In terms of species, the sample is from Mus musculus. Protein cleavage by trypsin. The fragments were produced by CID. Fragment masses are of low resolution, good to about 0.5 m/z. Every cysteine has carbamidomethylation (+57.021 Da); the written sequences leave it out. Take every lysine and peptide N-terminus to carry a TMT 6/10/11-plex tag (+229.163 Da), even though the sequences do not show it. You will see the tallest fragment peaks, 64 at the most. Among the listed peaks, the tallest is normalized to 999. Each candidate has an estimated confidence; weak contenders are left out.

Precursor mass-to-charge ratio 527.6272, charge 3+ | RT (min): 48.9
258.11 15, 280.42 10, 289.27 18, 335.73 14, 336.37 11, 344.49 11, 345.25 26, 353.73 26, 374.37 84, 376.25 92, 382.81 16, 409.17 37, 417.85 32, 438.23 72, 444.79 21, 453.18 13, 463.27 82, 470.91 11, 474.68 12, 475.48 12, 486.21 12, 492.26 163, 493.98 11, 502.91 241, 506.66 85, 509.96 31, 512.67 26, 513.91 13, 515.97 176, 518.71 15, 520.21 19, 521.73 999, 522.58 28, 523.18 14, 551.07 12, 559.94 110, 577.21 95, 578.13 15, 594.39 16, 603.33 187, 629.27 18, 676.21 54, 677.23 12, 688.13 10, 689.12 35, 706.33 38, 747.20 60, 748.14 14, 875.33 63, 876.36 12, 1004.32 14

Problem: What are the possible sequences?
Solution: LEGFAQENSK
Match confidence: 99%

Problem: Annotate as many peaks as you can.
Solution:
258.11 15 ?, 280.42 10 ?, 289.27 18 ?, 335.73 14 ?, 336.37 11 ?, 344.49 11 ?, 345.25 26 ?, 353.73 26 y4++, 374.37 84 b5++, 376.25 92 y1, 382.81 16 ?, 409.17 37 ?, 417.85 32 y5++, 438.23 72 b6++, 444.79 21 ?, 453.18 13 ?, 463.27 82 y2, 470.91 11 ?, 474.68 12 ?, 475.48 12 ?, 486.21 12 ?, 492.26 163 ?, 493.98 11 ?, 502.91 241 b7++, 506.66 85 ?, 509.96 31 ?, 512.67 26 ?, 513.91 13 ?, 515.97 176 ?, 518.71 15 ?, 520.21 19 ?, 521.73 999 precursor-H2O+++, 522.58 28 ?, 523.18 14 ?, 551.07 12 ?, 559.94 110 b8++, 577.21 95 y3, 578.13 15 y3 isotope, 594.39 16 ?, 603.33 187 b9++, 629.27 18 ?, 676.21 54 b4, 677.23 12 b4 isotope, 688.13 10 ?, 689.12 35 y4-NH3, 706.33 38 y4, 747.20 60 b5, 748.14 14 b5 isotope, 875.33 63 b6, 876.36 12 b6 isotope, 1004.32 14 ?

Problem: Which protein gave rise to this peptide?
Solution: Metabotropic glutamate receptor 5 (Grm5, Q3UVX5), residues 366 to 375.

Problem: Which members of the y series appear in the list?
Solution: y1, y2, y3, y4 and y5.

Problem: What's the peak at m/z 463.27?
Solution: The annotation at m/z 463.27 is y2, which stands for the last 2 residues (SK), charge 1+.